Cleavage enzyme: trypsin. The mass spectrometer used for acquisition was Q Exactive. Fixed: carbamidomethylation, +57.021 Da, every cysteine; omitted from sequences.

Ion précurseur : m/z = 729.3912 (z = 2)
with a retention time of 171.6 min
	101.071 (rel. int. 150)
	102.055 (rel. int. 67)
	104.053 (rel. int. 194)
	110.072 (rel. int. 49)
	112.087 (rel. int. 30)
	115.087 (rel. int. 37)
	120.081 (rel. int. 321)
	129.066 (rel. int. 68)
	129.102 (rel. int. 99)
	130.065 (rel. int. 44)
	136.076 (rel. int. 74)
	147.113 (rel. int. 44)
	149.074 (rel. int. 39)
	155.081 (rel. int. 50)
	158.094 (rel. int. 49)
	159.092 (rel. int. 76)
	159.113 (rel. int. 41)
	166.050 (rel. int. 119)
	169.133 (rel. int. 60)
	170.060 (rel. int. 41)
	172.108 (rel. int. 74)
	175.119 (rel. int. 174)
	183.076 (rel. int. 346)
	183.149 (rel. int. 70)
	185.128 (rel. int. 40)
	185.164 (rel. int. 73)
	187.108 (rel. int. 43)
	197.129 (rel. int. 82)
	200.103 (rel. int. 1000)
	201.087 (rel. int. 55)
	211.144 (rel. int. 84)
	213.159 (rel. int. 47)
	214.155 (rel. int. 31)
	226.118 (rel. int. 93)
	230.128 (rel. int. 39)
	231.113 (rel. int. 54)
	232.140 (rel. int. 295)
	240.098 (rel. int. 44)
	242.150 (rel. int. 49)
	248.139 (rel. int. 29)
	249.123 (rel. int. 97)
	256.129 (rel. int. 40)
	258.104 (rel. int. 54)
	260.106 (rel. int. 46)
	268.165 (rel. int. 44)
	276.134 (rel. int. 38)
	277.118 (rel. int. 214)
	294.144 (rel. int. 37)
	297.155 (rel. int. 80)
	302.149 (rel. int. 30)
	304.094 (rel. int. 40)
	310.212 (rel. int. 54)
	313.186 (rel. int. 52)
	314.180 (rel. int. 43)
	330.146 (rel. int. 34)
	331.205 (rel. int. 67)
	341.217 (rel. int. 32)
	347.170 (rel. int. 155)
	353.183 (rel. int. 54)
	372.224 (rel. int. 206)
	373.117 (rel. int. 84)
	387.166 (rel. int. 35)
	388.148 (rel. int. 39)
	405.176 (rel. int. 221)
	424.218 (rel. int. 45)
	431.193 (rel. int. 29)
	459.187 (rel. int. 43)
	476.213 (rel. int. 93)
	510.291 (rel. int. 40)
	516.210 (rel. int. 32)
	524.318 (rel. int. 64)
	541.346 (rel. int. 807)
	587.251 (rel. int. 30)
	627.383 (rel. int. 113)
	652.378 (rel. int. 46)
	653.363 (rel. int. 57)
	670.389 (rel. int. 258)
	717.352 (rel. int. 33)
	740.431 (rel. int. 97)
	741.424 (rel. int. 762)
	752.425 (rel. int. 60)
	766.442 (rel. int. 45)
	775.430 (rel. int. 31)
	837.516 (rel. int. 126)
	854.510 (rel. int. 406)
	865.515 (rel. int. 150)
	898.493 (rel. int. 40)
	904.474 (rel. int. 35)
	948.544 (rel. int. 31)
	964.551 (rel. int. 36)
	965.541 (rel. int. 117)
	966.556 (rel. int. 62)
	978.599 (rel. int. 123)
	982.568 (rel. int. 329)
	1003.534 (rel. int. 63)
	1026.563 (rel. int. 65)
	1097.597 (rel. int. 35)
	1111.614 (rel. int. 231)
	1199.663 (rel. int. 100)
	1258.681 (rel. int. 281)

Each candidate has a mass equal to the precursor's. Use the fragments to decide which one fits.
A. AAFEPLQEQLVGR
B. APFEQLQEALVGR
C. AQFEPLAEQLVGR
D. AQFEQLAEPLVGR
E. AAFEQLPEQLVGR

Option D: AQFEQLAEPLVGR.

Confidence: very high
Identified fragments: {"175.119": "y1", "232.140": "y2", "331.205": "y3", "541.346": "y5", "670.389": "y6", "741.424": "y7", "854.510": "y8", "982.568": "y9", "1111.614": "y10", "1258.681": "y11", "200.103": "b2", "347.170": "b3", "476.213": "b4", "717.352": "b6", "158.094": "y1-NH3", "314.180": "y3-NH3", "524.318": "y5-NH3", "652.378": "y6-H2O", "653.363": "y6-NH3", "964.551": "y9-H2O", "965.541": "y9-NH3", "183.076": "b2-NH3", "330.146": "b3-NH3", "459.187": "b4-NH3", "587.251": "b5-NH3", "172.108": "a2", "183.149": "int PL-CO", "185.128": "int LA", "201.087": "int AE", "211.144": "int PL", "214.155": "int QL-CO", "242.150": "int QL", "248.139": "int QF-CO", "249.123": "int FE-CO", "276.134": "int QF", "277.118": "int FE", "310.212": "int PLV", "313.186": "int QLA", "387.166": "int QFE-H2O", "405.176": "int QFE", "101.071": "immonium Q", "102.055": "immonium E", "112.087": "immonium R-NH3", "120.081": "immonium F"}
Another precursor seems to contribute: LVGAKPDAILIAGAGTPSALPQK, charge 3, m/z 730.09; its peaks: y1 147.113, b2 213.159, b4 341.217, y3 372.224, y7 740.431, b8 752.425, b9 865.515, y9 898.493, b10 978.599, y11 1026.563, y12 1097.597